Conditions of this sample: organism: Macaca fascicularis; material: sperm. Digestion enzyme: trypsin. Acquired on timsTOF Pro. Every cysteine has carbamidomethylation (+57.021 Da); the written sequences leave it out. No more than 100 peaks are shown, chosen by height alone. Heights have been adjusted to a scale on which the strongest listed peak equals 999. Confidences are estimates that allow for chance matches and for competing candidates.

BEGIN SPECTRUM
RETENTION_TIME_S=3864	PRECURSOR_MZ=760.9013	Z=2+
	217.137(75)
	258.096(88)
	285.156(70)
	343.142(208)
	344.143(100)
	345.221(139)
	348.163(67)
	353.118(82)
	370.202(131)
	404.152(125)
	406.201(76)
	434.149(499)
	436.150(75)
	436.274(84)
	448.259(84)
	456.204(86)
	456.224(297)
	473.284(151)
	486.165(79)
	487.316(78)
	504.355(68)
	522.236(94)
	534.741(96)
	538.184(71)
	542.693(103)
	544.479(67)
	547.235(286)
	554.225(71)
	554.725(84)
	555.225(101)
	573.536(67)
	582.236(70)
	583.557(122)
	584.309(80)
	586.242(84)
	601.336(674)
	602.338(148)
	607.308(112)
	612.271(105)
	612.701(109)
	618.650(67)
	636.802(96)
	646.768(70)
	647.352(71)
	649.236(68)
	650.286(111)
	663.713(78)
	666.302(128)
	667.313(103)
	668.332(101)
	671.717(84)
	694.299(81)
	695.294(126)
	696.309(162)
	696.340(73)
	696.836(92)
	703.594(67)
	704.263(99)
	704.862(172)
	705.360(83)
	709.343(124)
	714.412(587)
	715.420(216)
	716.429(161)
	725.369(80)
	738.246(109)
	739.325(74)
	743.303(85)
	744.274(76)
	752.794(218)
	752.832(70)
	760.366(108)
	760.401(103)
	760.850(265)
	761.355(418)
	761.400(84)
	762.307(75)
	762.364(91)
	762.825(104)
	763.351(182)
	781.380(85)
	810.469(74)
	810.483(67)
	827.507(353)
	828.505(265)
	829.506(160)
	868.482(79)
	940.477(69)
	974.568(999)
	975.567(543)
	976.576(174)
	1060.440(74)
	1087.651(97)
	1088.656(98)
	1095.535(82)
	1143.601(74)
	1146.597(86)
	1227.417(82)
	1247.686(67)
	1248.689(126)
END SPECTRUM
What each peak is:
345.221  y3+ +IGR
473.284  y4+ +Q
601.336  y5+ +Q
714.412  y6+ +L
827.507  y7+ +L
974.568  y8+ +F
1087.651  y9+ +I
1247.686  y10+ +C
434.149  b3+ +LCC
547.235  b4+ +I
694.299  b5+ +F
584.309  y5-NH3+
810.483  y7-NH3+
666.302  a5+
602.338  y5+ isotope
715.420  y6+ isotope
716.429  y6+ 2nd isotope
828.505  y7+ isotope
829.506  y7+ 2nd isotope
975.567  y8+ isotope
976.576  y8+ 2nd isotope
1088.656  y9+ isotope
Proposed peptide: LCCIFLLQQIGR
Estimated confidence: 99%
Alternative assignments: -
Calculated monoisotopic mass: 1519.8003 Da; Matched intensity: 43%; Backbone bonds with an ion: 8 of 11; Observed mass: 1519.788 Da; Residues the ladder does not order: L1-C2, I10-R12